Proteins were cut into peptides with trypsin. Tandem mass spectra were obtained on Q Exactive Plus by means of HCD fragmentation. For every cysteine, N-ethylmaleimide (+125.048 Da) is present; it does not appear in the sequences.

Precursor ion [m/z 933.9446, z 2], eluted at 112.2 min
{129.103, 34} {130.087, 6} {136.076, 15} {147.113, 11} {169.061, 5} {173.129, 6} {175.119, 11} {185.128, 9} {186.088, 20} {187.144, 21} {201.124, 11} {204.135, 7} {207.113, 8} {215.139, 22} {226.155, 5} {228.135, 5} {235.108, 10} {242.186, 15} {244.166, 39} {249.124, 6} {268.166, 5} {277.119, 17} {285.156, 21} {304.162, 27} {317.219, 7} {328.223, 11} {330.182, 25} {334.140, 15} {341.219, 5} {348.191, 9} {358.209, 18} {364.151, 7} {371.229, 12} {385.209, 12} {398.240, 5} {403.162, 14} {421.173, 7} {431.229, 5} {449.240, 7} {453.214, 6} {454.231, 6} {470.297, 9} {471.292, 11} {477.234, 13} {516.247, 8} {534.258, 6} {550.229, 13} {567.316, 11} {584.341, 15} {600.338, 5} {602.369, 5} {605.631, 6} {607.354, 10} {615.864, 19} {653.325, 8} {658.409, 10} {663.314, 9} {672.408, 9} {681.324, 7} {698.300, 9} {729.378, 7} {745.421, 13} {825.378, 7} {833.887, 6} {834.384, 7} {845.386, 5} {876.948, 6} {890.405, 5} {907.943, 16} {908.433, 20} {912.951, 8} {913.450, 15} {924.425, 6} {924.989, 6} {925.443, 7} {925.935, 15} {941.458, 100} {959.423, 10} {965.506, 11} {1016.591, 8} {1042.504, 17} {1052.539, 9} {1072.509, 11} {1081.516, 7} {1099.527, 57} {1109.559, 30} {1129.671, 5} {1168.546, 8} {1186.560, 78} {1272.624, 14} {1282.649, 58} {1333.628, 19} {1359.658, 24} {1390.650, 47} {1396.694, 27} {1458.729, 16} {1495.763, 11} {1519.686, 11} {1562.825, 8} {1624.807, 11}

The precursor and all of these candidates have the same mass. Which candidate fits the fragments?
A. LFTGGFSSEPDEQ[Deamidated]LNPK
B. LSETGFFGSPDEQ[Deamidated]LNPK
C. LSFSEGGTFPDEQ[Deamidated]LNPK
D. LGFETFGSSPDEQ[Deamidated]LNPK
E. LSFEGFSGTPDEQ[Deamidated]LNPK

Answer: E
Count the b and y ions that match: 7 for A, 9 for B, 11 for C, 7 for D and 20 for E.

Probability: 0.99
Fragment ions:
m/z 129.103: y_1-H2O
m/z 130.087: y_1-NH3
m/z 147.113: y_1
m/z 173.129: a_2
m/z 201.124: b_2
m/z 207.113: internal SF-CO
m/z 226.155: y_2-H2O
m/z 228.135: internal LN
m/z 235.108: internal SF
m/z 244.166: y_2
m/z 249.124: internal FE-CO
m/z 277.119: internal FE
m/z 330.182: b_3-H2O
m/z 334.140: internal FEG
m/z 348.191: b_3
m/z 358.209: y_3
m/z 364.151: internal SFE
m/z 421.173: internal SFEG
m/z 449.240: a_4
m/z 454.231: internal Q[Deamidated]LNP
m/z 471.292: y_4
m/z 477.234: b_4
m/z 516.247: b_5-H2O
m/z 534.258: b_5
m/z 600.338: y_5
m/z 653.325: a_6
m/z 663.314: b_6-H2O
m/z 681.324: b_6
m/z 698.300: internal PDEQ[Deamidated]LN
m/z 729.378: y_6
m/z 825.378: b_8
m/z 833.887: y_15^2+
m/z 834.384: y_15^2+ isotope
m/z 924.425: y_8-NH3
m/z 941.458: y_8
m/z 1042.504: y_9
m/z 1081.516: y_10-H2O
m/z 1099.527: y_10
m/z 1168.546: y_11-H2O
m/z 1186.560: y_11
m/z 1333.628: y_12
m/z 1390.650: y_13
m/z 1519.686: y_14